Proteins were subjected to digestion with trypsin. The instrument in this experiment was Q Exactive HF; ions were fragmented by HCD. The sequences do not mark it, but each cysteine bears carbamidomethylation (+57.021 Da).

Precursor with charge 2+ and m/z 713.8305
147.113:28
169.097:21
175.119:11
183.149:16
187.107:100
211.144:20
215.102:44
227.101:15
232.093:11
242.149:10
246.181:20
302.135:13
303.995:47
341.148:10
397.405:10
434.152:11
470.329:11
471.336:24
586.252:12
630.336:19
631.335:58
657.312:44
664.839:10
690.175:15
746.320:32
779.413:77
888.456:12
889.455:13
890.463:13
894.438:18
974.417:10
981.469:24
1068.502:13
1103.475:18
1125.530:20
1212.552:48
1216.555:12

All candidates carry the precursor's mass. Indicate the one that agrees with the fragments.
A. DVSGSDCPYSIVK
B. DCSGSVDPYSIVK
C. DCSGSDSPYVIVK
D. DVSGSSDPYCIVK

D, sequence DVSGSSDPYCIVK.

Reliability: 99%
Peak labels: 187.107 a2, 779.413 y6, 1212.552 y11, 215.102 b2, 147.113 y1, 981.469 y8, 246.181 y2, 1125.530 y10, 894.438 y7, 1068.502 y9, 302.135 b3, 232.093 int. SGS, 341.148 b4-18